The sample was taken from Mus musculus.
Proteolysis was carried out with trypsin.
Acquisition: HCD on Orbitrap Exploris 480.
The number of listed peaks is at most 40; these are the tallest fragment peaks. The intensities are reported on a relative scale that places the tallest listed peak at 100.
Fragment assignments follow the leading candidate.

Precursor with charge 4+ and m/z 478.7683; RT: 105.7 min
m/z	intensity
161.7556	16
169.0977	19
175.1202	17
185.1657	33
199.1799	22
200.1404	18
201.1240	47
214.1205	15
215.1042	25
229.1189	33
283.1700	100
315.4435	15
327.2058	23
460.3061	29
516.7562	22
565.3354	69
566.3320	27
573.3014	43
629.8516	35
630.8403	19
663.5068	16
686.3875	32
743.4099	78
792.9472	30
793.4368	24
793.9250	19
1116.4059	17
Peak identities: y4++ at 283.1700 | y13++ at 743.4099 | y4+ at 565.3354 | internal LS at 201.1240 | y10++ at 573.3014 | y11++ at 629.8516 | internal DI at 229.1189 | y12++ at 686.3875 | y14++ at 792.9472 | b2+ at 215.1042 | internal IVN at 327.2058 | y9++ at 516.7562 | y1+ at 175.1202 | internal VN at 214.1205
Sequence: VDIVNLLLSHGADPHRR
Est. probability: 99%
Next best: none close
Modifications: none
Molecular formula: C83H138N28O24
Error: +0.1 ppm
Share of listed intensity explained: 67%
Backbone bonds with an ion: 9 of 16
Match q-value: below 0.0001
Species: Mus musculus
Precursor neutral mass: 1911.044 Da
Order not shown by the fragments: V1-D2, S9-D13, P14-R16